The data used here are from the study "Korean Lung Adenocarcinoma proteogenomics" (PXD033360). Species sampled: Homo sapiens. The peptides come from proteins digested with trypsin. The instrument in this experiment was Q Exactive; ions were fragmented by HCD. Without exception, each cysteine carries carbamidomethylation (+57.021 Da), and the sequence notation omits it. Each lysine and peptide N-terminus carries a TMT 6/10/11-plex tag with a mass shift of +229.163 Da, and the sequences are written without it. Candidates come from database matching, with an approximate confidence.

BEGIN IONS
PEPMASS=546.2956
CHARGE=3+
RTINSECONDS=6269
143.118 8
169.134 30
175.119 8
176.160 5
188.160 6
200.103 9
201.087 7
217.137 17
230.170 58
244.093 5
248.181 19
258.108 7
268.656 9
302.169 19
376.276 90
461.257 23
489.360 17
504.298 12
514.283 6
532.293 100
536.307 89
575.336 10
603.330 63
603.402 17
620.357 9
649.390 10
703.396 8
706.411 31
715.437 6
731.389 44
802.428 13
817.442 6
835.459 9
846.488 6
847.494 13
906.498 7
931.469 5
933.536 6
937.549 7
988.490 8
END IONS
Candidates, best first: {"SGSAAQAEGLCK": 0.99}
Formula: C62[13C]8H119N17[15N]2O23S
Monoisotopic mass: 1635.8656 Da
Backbone bonds with an ion: 9 of 11
Taxon: Homo sapiens
Neutral mass: 1635.865 Da
Residues whose order the peaks leave open: S1-S3
Interpreted peaks: 200.103 is internal AQ, 201.087 is internal AE, 230.170 is whole tag, 258.108 is internal AEG, 268.656 is y2^2, 376.276 is y1, 461.257 is b3, 504.298 is a4, 514.283 is b4-H2O, 532.293 is b4, 536.307 is y2, 575.336 is a5, 603.330 is b5, 649.390 is y3, 703.396 is a6, 706.411 is y4, 731.389 is b6, 802.428 is b7, 817.442 is y5-H2O, 835.459 is y5, 906.498 is y6, 931.469 is b8, 988.490 is b9